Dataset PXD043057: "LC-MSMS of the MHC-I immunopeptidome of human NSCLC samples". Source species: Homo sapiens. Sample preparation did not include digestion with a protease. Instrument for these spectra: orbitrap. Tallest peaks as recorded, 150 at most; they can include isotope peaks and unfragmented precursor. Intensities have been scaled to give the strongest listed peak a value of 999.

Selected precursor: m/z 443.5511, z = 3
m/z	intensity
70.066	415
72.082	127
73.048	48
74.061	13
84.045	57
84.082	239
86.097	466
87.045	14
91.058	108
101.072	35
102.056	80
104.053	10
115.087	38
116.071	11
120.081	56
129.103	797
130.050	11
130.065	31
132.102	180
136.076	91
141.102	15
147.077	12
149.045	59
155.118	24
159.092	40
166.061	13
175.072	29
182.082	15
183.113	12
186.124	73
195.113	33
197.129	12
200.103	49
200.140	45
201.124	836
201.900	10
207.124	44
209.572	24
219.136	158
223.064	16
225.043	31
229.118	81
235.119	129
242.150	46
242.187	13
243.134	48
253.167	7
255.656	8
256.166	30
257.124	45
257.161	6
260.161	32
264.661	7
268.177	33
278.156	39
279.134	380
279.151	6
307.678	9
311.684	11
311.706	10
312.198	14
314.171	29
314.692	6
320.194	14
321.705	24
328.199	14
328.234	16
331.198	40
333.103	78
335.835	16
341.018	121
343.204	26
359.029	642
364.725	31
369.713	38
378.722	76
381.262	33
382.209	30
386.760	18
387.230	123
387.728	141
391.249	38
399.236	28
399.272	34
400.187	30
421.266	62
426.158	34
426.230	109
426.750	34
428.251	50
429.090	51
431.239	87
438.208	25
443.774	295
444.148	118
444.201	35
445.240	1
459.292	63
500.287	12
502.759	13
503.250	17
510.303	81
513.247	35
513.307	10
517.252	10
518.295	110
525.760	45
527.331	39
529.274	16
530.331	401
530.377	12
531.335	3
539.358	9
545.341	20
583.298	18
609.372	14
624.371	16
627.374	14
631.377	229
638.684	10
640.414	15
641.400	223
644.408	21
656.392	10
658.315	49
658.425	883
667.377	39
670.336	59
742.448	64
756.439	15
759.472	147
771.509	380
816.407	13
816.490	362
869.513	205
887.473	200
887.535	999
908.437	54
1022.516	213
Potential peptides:
1) KRWESEPHPY (0.85)
Modified residues: none
Elemental formula: C61H85N17O17
Cleavages seen: 3 of 9
Protein match: E3 ubiquitin-protein ligase RNF213 (RNF213, Q63HN8)
Position in protein: 2296-2305
Measured neutral mass: 1327.631 Da
Residues the ladder does not order: K1-E6, P7-H8
Identified fragments: imm P = 70.066; imm E-H2O = 84.045; imm K-NH3 = 84.082; imm E = 102.056; imm Y = 136.076; imm W = 159.092; y1+ = 182.082; y4++ = 257.124; b2-NH3+ = 268.177; y2+ = 279.134; b6-NH3++ = 400.187; y4+ = 513.247; b8-NH3++ = 517.252; b8++ = 525.760; b4-NH3+ = 583.298; b5-NH3+ = 670.336; b6+ = 816.407